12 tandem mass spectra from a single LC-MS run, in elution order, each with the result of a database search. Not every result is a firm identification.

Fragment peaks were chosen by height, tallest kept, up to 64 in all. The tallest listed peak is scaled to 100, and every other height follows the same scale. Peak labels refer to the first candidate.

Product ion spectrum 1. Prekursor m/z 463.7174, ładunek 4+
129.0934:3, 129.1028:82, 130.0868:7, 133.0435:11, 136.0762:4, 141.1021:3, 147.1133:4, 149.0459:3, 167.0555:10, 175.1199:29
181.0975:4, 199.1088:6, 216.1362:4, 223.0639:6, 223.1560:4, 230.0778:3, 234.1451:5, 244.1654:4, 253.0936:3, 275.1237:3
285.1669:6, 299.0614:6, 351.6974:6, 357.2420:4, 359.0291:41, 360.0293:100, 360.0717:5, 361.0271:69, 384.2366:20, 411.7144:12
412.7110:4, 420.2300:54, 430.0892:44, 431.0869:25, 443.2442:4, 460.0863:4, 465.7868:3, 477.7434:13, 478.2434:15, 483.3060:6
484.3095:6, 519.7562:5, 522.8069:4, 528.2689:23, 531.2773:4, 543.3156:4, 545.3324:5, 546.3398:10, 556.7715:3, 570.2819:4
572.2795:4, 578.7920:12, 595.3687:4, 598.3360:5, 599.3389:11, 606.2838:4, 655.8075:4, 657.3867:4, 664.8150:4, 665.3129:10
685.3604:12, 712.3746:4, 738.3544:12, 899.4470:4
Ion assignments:
m/z 175.12: y1
m/z 351.70: y5(2+)
m/z 420.23: y6(2+)
m/z 477.74: y7(2+)
m/z 528.27: y8(2+)
m/z 578.79: y9(2+)
m/z 664.82: y11(2+)
m/z 738.35: y12(2+)
m/z 572.28: y4-NH3
m/z 685.36: y5-NH3
m/z 411.71: y6-NH3(2+)
m/z 519.76: y8-NH3(2+)
m/z 570.28: y9-NH3(2+)
m/z 655.81: y11-H2O(2+)
m/z 133.04: a1
m/z 478.24: y7(2+) M+1
m/z 665.31: y11(2+) M+1
Peptide candidates:
#1 C[Carbamidomethyl]SKFGDTTDHIERER as its M+1 isotope - firm

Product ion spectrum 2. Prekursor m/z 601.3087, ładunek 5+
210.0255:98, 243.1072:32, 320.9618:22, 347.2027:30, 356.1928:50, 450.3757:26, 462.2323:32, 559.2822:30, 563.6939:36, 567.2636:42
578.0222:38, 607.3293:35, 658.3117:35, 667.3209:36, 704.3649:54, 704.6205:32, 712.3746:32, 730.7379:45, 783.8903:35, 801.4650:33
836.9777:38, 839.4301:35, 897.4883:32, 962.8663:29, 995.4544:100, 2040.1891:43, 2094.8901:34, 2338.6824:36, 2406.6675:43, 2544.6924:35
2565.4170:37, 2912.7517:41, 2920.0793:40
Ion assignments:
m/z 347.20: y3
m/z 462.23: y4
m/z 712.37: y6
m/z 897.49: y8
Peptide candidates:
#1 TSPTGRDYSAFHLSITELQGKIHDATR as its M+1 isotope - tentative

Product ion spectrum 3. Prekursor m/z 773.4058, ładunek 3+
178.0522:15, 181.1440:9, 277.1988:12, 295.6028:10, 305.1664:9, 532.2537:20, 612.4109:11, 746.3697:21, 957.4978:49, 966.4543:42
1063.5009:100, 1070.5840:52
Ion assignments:
m/z 746.37: y6
m/z 966.45: y8
m/z 1063.50: y9
m/z 532.25: y9(2+)
m/z 957.50: b9
m/z 1070.58: b10
Peptide candidates:
#1 IISREVSDGIIAPGYEEEALR as its M+1 isotope - good

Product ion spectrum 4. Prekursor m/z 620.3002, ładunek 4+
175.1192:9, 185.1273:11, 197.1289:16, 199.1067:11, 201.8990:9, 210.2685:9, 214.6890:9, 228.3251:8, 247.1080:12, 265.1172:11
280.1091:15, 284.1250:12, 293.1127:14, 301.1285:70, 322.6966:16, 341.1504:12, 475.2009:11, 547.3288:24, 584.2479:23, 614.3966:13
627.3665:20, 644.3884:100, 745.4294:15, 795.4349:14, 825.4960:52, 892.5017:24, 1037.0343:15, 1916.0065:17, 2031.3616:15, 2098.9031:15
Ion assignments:
m/z 175.12: y1
m/z 547.33: y4
m/z 644.39: y5
m/z 322.70: y5(2+)
m/z 745.43: y6
m/z 892.50: y7
m/z 301.13: b2
m/z 584.25: b5
m/z 341.15: b6(2+)
m/z 627.37: y5-NH3
m/z 199.11: internal PT
m/z 247.11: internal TY-H2O
m/z 265.12: internal TY
m/z 284.13: internal PEG
m/z 293.11: internal YE
Peptide candidates:
#1 YHPEGPEGPTYEIDFTPPFKR as its M+1 isotope - good

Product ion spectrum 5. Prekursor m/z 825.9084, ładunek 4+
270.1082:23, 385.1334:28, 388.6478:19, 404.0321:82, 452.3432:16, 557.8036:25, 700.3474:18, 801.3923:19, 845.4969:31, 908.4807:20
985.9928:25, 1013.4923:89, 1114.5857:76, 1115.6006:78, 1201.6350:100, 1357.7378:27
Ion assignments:
m/z 845.50: y7
m/z 1114.59: y10
m/z 557.80: y10(2+)
m/z 1201.64: y11
m/z 1357.74: y13
m/z 1013.49: y20(2+)
m/z 801.39: b8
m/z 270.11: internal GPD
m/z 385.13: internal PDGD
Peptide candidates:
#1 TSGKPVC[Carbamidomethyl]ASLC[Carbamidomethyl]IGPDGDLNGVSPGDC[Carbamidomethyl]AVRLVK as its M+1 isotope - tentative

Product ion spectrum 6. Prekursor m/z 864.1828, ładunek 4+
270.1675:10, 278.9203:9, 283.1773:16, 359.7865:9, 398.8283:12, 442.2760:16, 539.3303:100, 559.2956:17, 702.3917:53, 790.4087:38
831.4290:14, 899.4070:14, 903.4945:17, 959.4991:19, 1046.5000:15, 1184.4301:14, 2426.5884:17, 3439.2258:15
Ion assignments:
m/z 442.28: y4
m/z 539.33: y5
m/z 270.17: y5(2+)
m/z 702.39: y6
m/z 831.43: y7
m/z 959.50: y8
m/z 1046.50: y18(2+)
m/z 790.41: b8
m/z 903.49: b9
m/z 559.30: b11(2+)
m/z 283.18: internal PGK
Peptide candidates:
#1 FLKSGDAAIVDMIPGKPMC[Carbamidomethyl]VESFQEYPPLGR as its M+1 isotope - good

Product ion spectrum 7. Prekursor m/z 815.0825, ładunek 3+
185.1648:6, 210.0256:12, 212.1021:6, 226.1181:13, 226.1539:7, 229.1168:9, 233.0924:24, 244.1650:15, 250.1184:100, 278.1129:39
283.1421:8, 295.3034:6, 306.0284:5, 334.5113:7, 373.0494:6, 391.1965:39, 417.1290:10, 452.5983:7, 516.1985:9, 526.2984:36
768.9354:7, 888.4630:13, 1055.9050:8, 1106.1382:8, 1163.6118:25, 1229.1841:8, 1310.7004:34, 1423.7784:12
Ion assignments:
m/z 244.17: y2
m/z 526.30: y5
m/z 888.46: y8
m/z 1163.61: y10
m/z 1310.70: y11
m/z 1423.78: y12
m/z 768.94: y13(2+)
m/z 278.11: b2
m/z 391.20: b3
m/z 226.15: y2-H2O
m/z 250.12: a2
m/z 212.10: internal PN
m/z 229.12: internal VE
m/z 283.14: internal PNA
Peptide candidates:
#1 NYIVEDGDIIFFKFNTPNAPK as its M+1 isotope - good

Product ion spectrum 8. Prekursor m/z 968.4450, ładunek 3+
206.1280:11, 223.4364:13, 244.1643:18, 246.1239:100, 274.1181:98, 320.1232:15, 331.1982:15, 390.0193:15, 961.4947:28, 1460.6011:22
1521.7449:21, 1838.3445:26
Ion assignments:
m/z 244.16: y2
m/z 331.20: y3
m/z 274.12: b2
m/z 246.12: a2
Peptide candidates:
#1 SWYNSLQDQMESEVNDFQLEKSPK as its M+1 isotope - tentative

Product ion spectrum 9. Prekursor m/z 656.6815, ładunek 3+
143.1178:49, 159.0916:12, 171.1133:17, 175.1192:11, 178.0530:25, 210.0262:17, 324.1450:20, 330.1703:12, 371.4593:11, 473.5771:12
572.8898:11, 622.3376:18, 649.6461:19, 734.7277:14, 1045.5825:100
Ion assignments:
m/z 175.12: y1
m/z 622.34: y5
m/z 1045.58: y9
m/z 171.11: b2
m/z 143.12: a2
m/z 324.15: internal WH
m/z 159.09: imm W
Peptide candidates:
#1 GLEWLWHPQVVGLYNR as its M+1 isotope - good

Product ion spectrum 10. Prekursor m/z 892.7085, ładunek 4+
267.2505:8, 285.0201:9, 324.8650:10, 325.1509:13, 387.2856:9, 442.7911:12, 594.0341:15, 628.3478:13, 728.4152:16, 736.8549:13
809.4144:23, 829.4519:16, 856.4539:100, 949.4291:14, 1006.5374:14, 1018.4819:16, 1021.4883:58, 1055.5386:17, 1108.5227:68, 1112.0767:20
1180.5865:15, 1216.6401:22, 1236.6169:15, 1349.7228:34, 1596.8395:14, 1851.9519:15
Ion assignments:
m/z 809.41: y6
m/z 1021.49: y8
m/z 1108.52: y9
m/z 1236.62: y10
m/z 1349.72: y11
m/z 628.35: b6
m/z 856.45: b8
m/z 1180.59: b12-H2O
Peptide candidates:
#1 ATRAVEVEPSASFLNANDVFVLKSPDAMFVWR as its M+1 isotope - tentative

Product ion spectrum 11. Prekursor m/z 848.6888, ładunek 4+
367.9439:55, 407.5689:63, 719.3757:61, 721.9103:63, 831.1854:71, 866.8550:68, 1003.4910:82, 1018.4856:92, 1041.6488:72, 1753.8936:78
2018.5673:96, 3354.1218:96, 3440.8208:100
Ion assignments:
m/z 719.38: y6
m/z 1018.49: y9
m/z 1003.49: y17(2+)
Peptide candidates:
#1 VLDEDFIILNLVYETTDKHLSPDGQYVPR as its M+2 isotope - tentative

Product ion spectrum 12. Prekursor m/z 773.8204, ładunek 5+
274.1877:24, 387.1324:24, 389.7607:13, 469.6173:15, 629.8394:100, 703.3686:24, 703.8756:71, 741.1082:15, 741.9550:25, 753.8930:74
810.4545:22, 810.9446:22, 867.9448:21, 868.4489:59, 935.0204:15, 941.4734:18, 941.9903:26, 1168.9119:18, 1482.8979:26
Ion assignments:
m/z 274.19: y2
m/z 629.84: y11(2+)
m/z 703.37: y12(2+)
m/z 753.89: y13(2+)
m/z 810.45: y14(2+)
m/z 867.94: y15(2+)
m/z 941.47: y16(2+)
m/z 1482.90: b13
m/z 741.96: b13(2+)
m/z 935.02: b16(2+)
m/z 387.13: internal PC[Carbamidomethyl]E
m/z 703.88: y12(2+) M+1
m/z 868.45: y15(2+) M+1
Peptide candidates:
#1 LKTLLVERPLTFAPC[Carbamidomethyl]ELFDLTFPGGFMLRPEVR as its M+2 isotope - good

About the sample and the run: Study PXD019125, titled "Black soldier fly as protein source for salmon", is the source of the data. The sample is from Salmo salar. The study tested how diets with graded levels of black soldier fly larvae meal or paste, replacing part of the protein of a fishmeal and plant protein control diet, affect gut health, immune response and the skin mucus proteome of pre-smolt Atlantic salmon. Seven diets (two controls, three larvae meal levels, two larvae paste levels) were fed to triplicate tanks for seven weeks, and skin mucus from three fish per diet was analysed by label-free proteomics. Experimental condition: material: skin mucus; time: 7 weeks of feeding. Protease used: trypsin. The instrument in this experiment was Q Exactive; ions were fragmented by HCD.